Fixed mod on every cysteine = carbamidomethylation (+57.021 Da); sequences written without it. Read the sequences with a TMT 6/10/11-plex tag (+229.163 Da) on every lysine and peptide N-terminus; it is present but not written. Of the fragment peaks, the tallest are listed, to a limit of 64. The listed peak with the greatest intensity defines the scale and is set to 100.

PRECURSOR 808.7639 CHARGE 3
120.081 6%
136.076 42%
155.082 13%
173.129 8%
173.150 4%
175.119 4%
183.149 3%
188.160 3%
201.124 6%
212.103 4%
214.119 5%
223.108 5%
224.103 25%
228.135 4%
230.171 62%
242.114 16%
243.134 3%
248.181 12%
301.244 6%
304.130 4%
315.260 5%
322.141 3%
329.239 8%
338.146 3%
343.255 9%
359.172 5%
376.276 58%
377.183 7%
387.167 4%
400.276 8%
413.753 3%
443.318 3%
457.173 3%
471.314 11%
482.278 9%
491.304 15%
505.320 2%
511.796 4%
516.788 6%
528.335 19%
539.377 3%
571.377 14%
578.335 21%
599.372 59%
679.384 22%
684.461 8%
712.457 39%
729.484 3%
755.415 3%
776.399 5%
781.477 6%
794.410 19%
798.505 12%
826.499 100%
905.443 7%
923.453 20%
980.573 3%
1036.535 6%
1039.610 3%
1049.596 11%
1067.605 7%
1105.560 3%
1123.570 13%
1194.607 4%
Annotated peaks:
ion	m/z
y1 +K	376.276
y2 +D	491.304
y3 +S	578.335
y4 +T	679.384
y5 +D	794.410
y6 +E	923.453
y7 +L	1036.535
y8 +S	1123.570
y9 +A	1194.607
b1 +L	343.255
b2 +G	400.276
b3 +A	471.314
b4 +G	528.335
b5 +A	599.372
b6 +L	712.457
b7 +N	826.499
b9 +PG	980.573
b10 +S	1067.605
y5-H2O	776.399
y6-H2O	905.443
y8-H2O	1105.560
b10-H2O	1049.596
a1	315.260
a3	443.318
a5	571.377
a6	684.461
a7	798.505
a10	1039.610
PG internal	155.082
SL-CO internal	173.129
SL internal	201.124
NP internal	212.103
PGS-H2O internal	224.103
LN internal	228.135
PGS internal	242.114
LE internal	243.134
SYA-H2O internal	304.130
SYA internal	322.141
immonium Y	136.076
cleaved tag	230.171
Likeliest peptide: LGAGALNPGSYASLEDTSDK
Reliability: 0.99
Modified residues: only the fixed ones | Calculated monoisotopic mass: 2423.2586 Da | Error: +4.7 ppm | Intensity explained: 86% | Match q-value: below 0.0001 | Protein match: CLIP-associating protein 2 (Clasp2, Q8BRT1) | Precursor neutral mass: 2423.270 Da

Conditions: Sample from Mus musculus. The sample: material: spinal cord, Triton X-100 insoluble fraction; extract: 0.5% Triton X-100 insoluble fraction. For digestion, trypsin was used. Instrument used: Orbitrap Fusion Lumos.